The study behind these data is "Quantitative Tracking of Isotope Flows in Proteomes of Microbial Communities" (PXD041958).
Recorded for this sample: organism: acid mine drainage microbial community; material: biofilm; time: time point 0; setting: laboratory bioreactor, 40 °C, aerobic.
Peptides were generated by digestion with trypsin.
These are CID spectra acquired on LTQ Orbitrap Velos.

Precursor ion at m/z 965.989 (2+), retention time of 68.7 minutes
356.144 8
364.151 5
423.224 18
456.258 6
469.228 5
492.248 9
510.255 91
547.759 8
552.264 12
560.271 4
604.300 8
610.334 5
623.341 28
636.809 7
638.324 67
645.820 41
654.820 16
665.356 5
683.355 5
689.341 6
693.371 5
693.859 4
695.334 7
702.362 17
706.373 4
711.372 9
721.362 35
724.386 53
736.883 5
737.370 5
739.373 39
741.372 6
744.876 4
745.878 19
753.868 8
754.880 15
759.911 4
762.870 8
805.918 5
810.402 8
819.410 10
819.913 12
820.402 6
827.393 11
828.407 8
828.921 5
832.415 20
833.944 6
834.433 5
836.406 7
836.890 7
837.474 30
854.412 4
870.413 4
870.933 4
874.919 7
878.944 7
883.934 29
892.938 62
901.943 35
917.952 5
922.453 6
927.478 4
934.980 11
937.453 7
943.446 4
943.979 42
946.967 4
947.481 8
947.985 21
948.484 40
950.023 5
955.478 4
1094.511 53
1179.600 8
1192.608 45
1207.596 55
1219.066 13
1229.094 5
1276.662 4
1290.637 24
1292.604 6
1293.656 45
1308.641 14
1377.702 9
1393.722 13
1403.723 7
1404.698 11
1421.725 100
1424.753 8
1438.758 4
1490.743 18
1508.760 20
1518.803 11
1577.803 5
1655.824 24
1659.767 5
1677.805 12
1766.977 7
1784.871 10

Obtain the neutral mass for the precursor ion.
First m/z − 1.00728, then × 2: 1929.963 Da.

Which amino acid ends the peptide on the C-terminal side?
Lysine (K)

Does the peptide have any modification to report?
No reportable modification.

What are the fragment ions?
423.224 is y3, 510.255 is y4, 623.341 is y5, 724.386 is y6, 837.474 is y7, 1192.608 is y10, 1293.656 is y11, 638.324 is b6, 739.373 is b7, 1094.511 is b10, 547.759 is b10++, 1207.596 is b11, 604.300 is b11++, 1308.641 is b12, 654.820 is b12++, 1421.725 is b13, 711.372 is b13++, 1508.760 is b14, 754.880 is b14++, 1655.824 is b15, 1784.871 is b16, 892.938 is b16++, 492.248 is y4-H2O, 706.373 is y6-H2O, 721.362 is b7-H2O, 1290.637 is b12-H2O, 645.820 is b12-H2O++, 1403.723 is b13-H2O, 1404.698 is b13-NH3, 702.362 is b13-H2O++, 1490.743 is b14-H2O, 745.878 is b14-H2O++, 883.934 is b16-H2O++, 610.334 is a6, 1179.600 is a11, 1393.722 is a13, 356.144 is int PEE, 364.151 is int SFE, 469.228 is int PEEI

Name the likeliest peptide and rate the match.
PRTGPETPEEITISFEK
Confidence: almost certain
Other possibilities: -

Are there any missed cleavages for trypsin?
After R2; 1 in total.